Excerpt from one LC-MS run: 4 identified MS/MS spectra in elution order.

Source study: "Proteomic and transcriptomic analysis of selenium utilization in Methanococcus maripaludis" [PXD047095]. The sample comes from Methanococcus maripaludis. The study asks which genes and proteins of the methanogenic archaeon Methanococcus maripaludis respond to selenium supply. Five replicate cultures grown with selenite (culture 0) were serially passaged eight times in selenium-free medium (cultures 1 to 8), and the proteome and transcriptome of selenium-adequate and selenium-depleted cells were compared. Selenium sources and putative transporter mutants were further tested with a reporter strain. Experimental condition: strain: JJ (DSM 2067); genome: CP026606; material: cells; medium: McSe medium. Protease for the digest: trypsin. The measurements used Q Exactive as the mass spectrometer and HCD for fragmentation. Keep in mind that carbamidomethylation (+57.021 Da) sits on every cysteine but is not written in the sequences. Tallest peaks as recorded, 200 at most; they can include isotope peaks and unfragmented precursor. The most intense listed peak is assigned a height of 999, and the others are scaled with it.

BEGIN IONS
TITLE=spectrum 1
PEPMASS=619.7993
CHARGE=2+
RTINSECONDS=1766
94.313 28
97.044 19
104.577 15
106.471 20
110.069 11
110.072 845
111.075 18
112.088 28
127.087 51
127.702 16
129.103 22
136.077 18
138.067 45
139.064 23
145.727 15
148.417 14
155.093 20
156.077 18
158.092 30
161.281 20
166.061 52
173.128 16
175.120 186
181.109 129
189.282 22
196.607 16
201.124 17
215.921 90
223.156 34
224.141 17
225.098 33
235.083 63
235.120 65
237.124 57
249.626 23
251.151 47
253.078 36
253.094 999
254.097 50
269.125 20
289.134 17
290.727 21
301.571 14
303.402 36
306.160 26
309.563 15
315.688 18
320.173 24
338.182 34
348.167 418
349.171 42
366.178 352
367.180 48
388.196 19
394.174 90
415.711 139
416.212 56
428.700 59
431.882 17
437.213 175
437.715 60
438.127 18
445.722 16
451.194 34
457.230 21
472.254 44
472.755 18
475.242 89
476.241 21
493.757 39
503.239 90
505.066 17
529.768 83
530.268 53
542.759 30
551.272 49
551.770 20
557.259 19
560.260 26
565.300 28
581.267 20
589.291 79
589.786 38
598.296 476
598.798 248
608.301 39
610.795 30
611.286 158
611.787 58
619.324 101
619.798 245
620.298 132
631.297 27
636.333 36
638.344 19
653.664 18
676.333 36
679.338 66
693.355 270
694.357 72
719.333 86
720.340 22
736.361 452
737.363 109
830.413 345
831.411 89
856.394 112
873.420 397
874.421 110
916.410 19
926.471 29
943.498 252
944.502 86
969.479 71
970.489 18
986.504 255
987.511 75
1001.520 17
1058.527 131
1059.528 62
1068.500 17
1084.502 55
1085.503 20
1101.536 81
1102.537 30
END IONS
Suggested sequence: HDIHGAMK[+43.0058]MR (confidence 85%)
Molecular formula: C50H83N19O14S2; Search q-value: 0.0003; Source protein: Small ribosomal subunit protein eS6 (rps6e, Q6LXY7); Position in protein: 61-70
Peak annotations: imm(H) 110.072 | imm(H) 13C 111.075 | imm(R-17) 112.088 | y1-17 158.092 | y1 175.120 | IH-28 internal 223.156 | a2 225.098 | b2-18 235.083 | IH internal 251.151 | b2 253.094 | b2 13C 254.097 | y2-17 289.134 | y2 306.160 | a3 338.182 | b3-18 348.167 | b3-18 13C 349.171 | b3 366.178 | b3 13C 367.180 | y7-17(2+) 428.700 | y7(2+) 437.213 | y7(2+) 13C 437.715 | a4 475.242 | a4 13C 476.241 | y8(2+) 493.757 | b4 503.239 | y9-17(2+) 542.759 | y9(2+) 551.272 | y9(2+) 13C 551.770 | b5 560.260 | y4 608.301 | p-18(2+) 610.795 | p-17(2+) 611.286 | p-17(2+) 13C 611.787 | p(2+) 619.798 | p(2+) 13C 620.298 | b6 631.297 | y5 679.338 | y6-17 719.333 | y6-17 13C 720.340 | y6 736.361 | y6 13C 737.363 | y7-17 856.394 | y7 873.420 | y7 13C 874.421 | b8-17 916.410 | y8-17 969.479 | y8-17 13C 970.489 | y8 986.504 | y8 13C 987.511 | y9-17 1084.502 | y9-17 13C 1085.503 | y9 1101.536 | y9 13C 1102.537

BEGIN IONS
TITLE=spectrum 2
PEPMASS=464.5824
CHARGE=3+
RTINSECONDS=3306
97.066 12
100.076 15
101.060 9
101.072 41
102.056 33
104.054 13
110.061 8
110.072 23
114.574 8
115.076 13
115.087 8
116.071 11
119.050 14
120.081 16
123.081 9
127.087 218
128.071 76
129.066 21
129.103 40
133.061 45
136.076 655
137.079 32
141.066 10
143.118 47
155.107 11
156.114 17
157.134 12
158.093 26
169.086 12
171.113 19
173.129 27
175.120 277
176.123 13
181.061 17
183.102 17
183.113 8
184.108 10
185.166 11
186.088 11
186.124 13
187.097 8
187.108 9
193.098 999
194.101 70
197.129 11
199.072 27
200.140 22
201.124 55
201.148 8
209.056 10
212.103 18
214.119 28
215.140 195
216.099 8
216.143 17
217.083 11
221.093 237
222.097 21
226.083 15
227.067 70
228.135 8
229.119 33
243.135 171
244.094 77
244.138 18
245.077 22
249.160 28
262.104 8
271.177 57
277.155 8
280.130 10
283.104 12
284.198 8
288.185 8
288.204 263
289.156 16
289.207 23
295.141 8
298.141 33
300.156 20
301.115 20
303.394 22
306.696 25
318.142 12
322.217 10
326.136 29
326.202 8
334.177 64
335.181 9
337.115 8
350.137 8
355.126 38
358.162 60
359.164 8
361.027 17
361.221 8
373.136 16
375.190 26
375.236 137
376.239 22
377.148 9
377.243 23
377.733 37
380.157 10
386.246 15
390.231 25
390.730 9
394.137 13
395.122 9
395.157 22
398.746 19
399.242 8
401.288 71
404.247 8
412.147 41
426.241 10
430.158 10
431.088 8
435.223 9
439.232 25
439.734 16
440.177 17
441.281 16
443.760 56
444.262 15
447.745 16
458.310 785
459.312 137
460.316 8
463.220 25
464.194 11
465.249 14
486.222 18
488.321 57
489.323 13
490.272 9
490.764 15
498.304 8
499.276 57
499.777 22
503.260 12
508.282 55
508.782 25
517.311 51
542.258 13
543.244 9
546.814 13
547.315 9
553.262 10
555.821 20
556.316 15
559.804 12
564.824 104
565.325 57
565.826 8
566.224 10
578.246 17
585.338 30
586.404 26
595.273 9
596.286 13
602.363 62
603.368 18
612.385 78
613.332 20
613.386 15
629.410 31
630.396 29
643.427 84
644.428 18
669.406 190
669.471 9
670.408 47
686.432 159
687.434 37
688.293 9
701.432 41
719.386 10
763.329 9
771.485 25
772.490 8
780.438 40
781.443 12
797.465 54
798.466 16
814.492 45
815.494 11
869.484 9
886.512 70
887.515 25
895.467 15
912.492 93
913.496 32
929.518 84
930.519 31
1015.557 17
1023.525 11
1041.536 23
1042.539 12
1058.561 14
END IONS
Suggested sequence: GYLEDQGK[+43.0058]GIIR (confidence 90%)
Molecular formula: C60H98N18O20; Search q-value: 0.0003
Peak annotations: imm(Q) 101.072 | imm(E) 102.056 | imm(Y) 136.076 | imm(Y) 13C 137.079 | GI-28 internal 143.118 | y1-17 158.093 | GI internal 171.113 | y1 175.120 | y1 13C 176.123 | QG internal 186.088 | a2 193.098 | a2 13C 194.101 | y3(2+) 201.148 | LE-28 internal 215.140 | DQ-28 internal 216.099 | LE-28 internal 13C 216.143 | ED-28 internal 217.083 | b2 221.093 | b2 13C 222.097 | ED-18 internal 227.067 | LE internal 243.135 | DQ internal 244.094 | LE internal 13C 244.138 | ED internal 245.077 | YL-28 internal 249.160 | y2-17 271.177 | YL internal 277.155 | GII internal 284.198 | y2 288.204 | y2 13C 289.207 | DQG internal 301.115 | y5-17(2+) 306.696 | b3 334.177 | b3 13C 335.181 | EDQ-18 internal 355.126 | LED internal 358.162 | LED internal 13C 359.164 | EDQ internal 373.136 | y3 401.288 | EDQG internal 430.158 | y4-17 441.281 | y4 458.310 | y4 13C 459.312 | y4 13C2 460.316 | LEDQ internal 486.222 | b5 578.246 | y5-17 612.385 | y5-17 13C 613.386 | y5 629.410 | y6-17 669.406 | y6-17 13C 670.408 | y6 686.432 | y6 13C 687.434 | b6-18 688.293 | b7 763.329 | y7-17 797.465 | y7-17 13C 798.466 | y7 814.492 | y7 13C 815.494 | y8-17 912.492 | y8-17 13C 913.496 | y8 929.518 | y8 13C 930.519 | y9-17 1041.536 | y9-17 13C 1042.539 | y9 1058.561

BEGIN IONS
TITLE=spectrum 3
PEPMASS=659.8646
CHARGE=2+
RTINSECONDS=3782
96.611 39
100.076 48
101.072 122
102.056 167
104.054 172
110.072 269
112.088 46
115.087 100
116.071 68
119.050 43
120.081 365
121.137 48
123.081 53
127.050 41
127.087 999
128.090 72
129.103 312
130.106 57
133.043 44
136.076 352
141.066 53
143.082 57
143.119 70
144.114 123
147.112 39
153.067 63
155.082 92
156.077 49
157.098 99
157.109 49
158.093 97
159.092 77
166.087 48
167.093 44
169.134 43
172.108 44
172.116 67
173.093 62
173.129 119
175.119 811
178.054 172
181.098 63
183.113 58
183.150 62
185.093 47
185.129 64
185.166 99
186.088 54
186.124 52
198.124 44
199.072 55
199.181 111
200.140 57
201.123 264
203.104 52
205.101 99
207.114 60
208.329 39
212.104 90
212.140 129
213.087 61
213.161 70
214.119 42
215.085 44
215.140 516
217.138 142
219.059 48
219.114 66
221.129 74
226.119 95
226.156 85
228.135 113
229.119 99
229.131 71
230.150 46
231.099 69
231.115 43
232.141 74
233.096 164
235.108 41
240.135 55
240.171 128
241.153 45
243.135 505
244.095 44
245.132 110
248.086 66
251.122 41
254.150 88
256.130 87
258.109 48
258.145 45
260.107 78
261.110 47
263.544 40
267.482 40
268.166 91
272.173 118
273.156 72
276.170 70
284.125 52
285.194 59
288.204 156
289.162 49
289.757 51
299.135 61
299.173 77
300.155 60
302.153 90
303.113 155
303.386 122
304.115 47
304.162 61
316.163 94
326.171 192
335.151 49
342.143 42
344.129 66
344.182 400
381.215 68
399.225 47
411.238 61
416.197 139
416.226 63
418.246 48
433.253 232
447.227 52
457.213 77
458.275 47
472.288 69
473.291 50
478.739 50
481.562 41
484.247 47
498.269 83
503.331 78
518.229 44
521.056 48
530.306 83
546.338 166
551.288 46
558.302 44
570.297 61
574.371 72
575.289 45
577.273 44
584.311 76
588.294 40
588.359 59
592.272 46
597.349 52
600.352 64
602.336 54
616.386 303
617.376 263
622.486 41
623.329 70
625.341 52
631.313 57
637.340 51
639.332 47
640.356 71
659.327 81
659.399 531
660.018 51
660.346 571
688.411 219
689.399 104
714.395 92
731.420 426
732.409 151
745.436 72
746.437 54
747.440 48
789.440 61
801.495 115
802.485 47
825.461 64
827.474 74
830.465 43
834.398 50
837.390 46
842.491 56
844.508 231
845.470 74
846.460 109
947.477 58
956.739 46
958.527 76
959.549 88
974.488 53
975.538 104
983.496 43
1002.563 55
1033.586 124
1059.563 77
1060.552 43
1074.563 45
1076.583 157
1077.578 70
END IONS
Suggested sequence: LETMINAISK[+43.0058]R (confidence 90%)
Molecular formula: C55H99N17O18S; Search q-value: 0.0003
Peak annotations: imm(E) 102.056 | imm(M) 104.054 | imm(R-17) 112.088 | y1-18 157.109 | y1-17 158.093 | y1 175.119 | a2 215.140 | b2 243.135 | INA internal 299.173 | b3-18 326.171 | b3 344.182 | y3-17 416.226 | y3 433.253 | b4-18 457.213 | y4 546.338 | b5-18 570.297 | y5-17 600.352 | y5 617.376 | y6-17 714.395 | y6 731.420 | y7-17 827.474 | y7 844.508 | y8-17 958.527 | y8 975.538 | y9-17 1059.563 | y9 1076.583 | y9 13C 1077.578

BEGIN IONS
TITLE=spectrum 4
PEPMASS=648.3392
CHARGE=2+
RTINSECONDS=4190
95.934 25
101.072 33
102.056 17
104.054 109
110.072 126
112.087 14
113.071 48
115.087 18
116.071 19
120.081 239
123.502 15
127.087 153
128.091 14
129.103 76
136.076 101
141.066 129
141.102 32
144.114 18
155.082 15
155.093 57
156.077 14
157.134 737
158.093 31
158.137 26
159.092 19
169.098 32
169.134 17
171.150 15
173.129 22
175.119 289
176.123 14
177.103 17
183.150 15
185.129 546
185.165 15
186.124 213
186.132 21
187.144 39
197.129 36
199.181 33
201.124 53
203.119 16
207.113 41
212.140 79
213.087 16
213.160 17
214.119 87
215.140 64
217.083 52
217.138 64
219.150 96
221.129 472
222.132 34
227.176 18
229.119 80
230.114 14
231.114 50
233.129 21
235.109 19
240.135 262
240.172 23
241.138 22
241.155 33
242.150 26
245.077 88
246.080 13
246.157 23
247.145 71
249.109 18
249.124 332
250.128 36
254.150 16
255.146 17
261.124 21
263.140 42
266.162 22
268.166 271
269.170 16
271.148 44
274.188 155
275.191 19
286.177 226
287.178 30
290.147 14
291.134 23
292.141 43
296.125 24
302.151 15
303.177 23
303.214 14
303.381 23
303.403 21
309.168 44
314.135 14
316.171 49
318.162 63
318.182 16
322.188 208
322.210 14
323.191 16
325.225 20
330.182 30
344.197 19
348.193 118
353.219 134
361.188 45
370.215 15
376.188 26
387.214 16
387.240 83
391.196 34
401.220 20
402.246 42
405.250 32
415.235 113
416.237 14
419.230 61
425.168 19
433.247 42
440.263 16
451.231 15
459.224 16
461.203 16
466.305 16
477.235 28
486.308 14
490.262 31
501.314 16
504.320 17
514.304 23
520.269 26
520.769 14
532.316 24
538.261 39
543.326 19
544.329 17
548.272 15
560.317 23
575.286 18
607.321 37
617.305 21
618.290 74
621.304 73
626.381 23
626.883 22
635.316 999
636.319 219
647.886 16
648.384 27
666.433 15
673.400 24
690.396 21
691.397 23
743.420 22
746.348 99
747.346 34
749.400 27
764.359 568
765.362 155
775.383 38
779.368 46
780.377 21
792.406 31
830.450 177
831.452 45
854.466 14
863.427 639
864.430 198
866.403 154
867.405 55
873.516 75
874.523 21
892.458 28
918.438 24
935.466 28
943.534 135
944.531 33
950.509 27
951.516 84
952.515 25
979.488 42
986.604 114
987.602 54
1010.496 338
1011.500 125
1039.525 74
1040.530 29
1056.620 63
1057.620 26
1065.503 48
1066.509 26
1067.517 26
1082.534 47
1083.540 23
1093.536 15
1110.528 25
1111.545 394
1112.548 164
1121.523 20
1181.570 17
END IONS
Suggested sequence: AITFVEPSEFR (confidence 99%)
Molecular formula: C60H90N14O18; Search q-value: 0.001
Peak annotations: imm(E) 102.056 | imm(R-17) 112.087 | imm(F) 120.081 | a2 157.134 | y1-17 158.093 | a2 13C 158.137 | y1 175.119 | y1 13C 176.123 | b2 185.129 | b2 13C 186.132 | IT-28 internal 187.144 | IT-18 internal 197.129 | VE-28 internal 201.124 | IT internal 215.140 | SE internal 217.083 | FV-28 internal 219.150 | TF-28 internal 221.129 | TF-28 internal 13C 222.132 | VE internal 229.119 | TF-18 internal 231.114 | FV internal 247.145 | TF internal 249.124 | TF internal 13C 250.128 | b3-18 268.166 | b3-18 13C 269.170 | b3 286.177 | b3 13C 287.178 | EPS-18 internal 296.125 | EPS internal 314.135 | y5(2+) 318.162 | y2 322.188 | y2 13C 323.191 | TFV-18 internal 330.182 | TFV internal 348.193 | FVE internal 376.188 | a4 405.250 | b4-18 415.235 | b4-18 13C 416.237 | b4 433.247 | y3 451.231 | PSEF internal 461.203 | TFVE internal 477.235 | a5 504.320 | b5-18 514.304 | b5 532.316 | y4 538.261 | y5-18 617.305 | y5-17 618.290 | y5 635.316 | y5 13C 636.319 | y6-18 746.348 | y6-18 13C 747.346 | y6 764.359 | y6 13C 765.362 | y7 863.427 | y7 13C 864.430 | y8 1010.496 | y8 13C 1011.500 | y9-18 1093.536 | y9 1111.545 | y9 13C 1112.548